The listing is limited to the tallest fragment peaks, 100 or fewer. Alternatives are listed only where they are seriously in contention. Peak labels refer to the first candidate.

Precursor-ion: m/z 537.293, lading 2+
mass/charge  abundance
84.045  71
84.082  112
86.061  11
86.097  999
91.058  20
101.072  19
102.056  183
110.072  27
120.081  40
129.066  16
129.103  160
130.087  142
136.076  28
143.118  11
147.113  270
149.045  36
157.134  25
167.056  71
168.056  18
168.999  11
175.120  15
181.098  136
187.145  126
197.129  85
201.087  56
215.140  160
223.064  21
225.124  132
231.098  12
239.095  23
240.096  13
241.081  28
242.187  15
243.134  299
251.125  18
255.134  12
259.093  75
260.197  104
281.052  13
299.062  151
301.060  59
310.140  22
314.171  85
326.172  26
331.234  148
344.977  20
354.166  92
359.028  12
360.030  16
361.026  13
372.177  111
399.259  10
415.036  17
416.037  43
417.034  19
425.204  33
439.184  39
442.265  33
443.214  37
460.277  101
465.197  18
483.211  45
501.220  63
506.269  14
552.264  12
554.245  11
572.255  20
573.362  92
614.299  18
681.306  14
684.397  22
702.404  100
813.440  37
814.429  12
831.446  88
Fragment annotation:
Imm-E-H2O	84.045
Imm-K-NH3	84.082
Imm-L/I	86.097
a1	102.056
y1-H2O	129.103
y1-NH3	130.087
y1	147.113
internal EA	201.087
a2	215.140
b2-H2O	225.124
internal EE-CO	231.098
internal EE-H2O	241.081
y2-H2O	242.187
b2	243.134
internal EE	259.093
y2	260.197
internal LEA	314.171
y3	331.234
b3-H2O	354.166
b3	372.177
y4-H2O	442.265
internal ELEA	443.214
y4	460.277
b4-H2O	483.211
b4	501.220
y5	573.362
b5	614.299
y6-H2O	684.397
y6	702.404
y7-H2O	813.440
y7	831.446
Candidates:
- [Formyl]-TLEELEALK (confidence 0.80)

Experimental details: Material from Nitrospira moscoviensis was analysed. Sample details: strain: M-1; genome: NZ_CP011801.1; material: cells; medium: NOB mineral salts medium with nitrite; setting: membrane bioreactor, steady state; extract: membrane protein fraction (DDM solubilised). The protease here was trypsin. Instrument: Q Exactive.